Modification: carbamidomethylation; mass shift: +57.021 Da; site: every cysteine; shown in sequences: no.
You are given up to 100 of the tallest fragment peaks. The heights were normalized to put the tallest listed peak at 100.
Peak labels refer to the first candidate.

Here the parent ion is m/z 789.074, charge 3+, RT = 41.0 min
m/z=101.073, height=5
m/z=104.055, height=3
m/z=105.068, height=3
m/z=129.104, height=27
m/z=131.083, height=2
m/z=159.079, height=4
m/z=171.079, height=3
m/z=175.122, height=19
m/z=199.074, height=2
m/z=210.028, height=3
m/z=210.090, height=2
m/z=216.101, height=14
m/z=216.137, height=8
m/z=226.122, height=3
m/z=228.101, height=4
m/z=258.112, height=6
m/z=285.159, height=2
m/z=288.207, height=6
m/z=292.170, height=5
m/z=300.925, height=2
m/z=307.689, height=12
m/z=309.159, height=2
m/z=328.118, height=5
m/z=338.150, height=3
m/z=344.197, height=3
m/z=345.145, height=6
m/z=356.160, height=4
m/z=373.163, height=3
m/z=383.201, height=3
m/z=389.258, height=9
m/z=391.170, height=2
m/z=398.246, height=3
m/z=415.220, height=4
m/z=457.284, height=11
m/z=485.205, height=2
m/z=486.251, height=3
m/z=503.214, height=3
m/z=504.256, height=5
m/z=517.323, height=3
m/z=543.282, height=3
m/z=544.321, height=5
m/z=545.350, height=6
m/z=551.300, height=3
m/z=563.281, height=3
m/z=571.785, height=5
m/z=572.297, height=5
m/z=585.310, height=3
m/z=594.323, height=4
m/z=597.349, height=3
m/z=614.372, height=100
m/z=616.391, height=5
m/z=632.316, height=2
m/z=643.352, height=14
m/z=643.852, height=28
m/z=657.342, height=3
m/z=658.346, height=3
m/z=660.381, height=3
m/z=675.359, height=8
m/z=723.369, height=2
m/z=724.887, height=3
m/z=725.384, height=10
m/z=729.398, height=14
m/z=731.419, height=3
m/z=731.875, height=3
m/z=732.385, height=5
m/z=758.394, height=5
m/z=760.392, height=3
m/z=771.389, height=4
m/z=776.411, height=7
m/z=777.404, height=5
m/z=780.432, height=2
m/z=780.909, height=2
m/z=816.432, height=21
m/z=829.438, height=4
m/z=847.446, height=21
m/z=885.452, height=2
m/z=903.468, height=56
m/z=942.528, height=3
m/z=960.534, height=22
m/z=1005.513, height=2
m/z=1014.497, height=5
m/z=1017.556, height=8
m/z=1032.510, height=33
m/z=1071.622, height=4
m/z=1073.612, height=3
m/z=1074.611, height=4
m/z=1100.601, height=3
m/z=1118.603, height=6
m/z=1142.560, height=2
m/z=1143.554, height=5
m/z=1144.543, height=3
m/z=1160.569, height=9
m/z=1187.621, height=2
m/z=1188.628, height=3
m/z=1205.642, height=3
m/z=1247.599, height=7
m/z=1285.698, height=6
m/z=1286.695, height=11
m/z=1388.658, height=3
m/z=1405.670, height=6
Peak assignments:
175.12,y1 +R
288.21,y2 +I
389.26,y3 +T
614.37,y5 +PQ
307.69,y5++
729.40,y6 +D
816.43,y7 +S
903.47,y8 +S
1032.51,y9 +E
1160.57,y10 +Q
1247.60,y11 +S
1405.67,y13 +GT
216.14,b2 +SK
344.20,b4 +GA
457.28,b5 +L
544.32,b6 +S
675.36,b7 +M
776.41,b8 +T
847.45,b9 +A
960.53,b10 +I
1017.56,b11 +G
1118.60,b12 +T
1205.64,b13 +S
731.88,b15++ +QE
597.35,y5-NH3
885.45,y8-H2O
1014.50,y9-H2O
1142.56,y10-H2O
1143.55,y10-NH3
571.79,y10-H2O++
1388.66,y13-NH3
657.34,b7-H2O
758.39,b8-H2O
829.44,b9-H2O
415.22,b9-H2O++
942.53,b10-H2O
1100.60,b12-H2O
1187.62,b13-H2O
594.32,b13-H2O++
658.35,b14-H2O++
723.37,b15-NH3++
131.08,internal GT-CO
159.08,internal GT
216.10,internal SQ
226.12,internal PQ
258.11,internal QE
345.15,internal SQE
391.17,internal SMTA
101.07,imm. Q
104.06,imm. M
Putative peptide: SKGALSMTAIGTSQESSDPQTIR
Certainty: 0.99
Calculated mass: 2364.1591 Da; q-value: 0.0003; Precursor neutral mass: 2364.200 Da

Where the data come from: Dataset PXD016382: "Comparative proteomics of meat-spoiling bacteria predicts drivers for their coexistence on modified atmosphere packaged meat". Recorded for this sample: material: bacterial cells; medium: meat simulation medium; time: exponential growth phase. The peptides result from digestion with trypsin. Precursors were fragmented using HCD; instrument: Q Exactive HF-X.